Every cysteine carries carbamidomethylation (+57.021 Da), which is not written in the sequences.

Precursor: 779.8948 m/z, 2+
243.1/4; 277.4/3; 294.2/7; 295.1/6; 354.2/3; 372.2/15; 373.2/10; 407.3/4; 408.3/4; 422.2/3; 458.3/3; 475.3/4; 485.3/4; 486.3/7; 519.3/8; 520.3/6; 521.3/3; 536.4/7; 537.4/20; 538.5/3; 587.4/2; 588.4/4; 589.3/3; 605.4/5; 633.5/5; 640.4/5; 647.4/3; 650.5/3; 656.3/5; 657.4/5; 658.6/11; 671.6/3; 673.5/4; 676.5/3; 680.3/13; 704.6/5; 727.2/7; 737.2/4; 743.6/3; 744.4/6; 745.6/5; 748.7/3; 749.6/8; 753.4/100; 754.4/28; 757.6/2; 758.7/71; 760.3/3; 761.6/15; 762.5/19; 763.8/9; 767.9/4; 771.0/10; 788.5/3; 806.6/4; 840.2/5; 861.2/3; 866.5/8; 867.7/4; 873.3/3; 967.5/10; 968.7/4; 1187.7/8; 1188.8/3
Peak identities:
mz,ion
422.2,y3
656.3,y5
753.4,y6
866.5,y7
967.5,y8
1187.7,y10
680.3,y11^2
372.2,b3
806.6,b7
354.2,b3-18
676.5,b6-17
788.5,b7-18
771.0,precursor-18^2
754.4,y6+i
867.7,y7+i
968.7,y8+i
1188.8,y10+i
Matches:
1) SIK(+43.01)GYTLPPHCSR - low, 45%
2) (+43.01)-SIKGYTLPPHCSR - low, 45%
Protein match: Creatine kinase M-type (Ckm, P07310)
Species: Mus musculus
Neutral mass: 1557.775 Da

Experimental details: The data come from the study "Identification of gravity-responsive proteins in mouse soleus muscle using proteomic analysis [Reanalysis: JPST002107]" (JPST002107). The biological material was derived from Mus musculus. Peptides were produced with trypsin as the protease. Which instrument and fragmentation? LTQ Orbitrap Elite and CID. The fragment scans are low resolution (about ±0.5 m/z).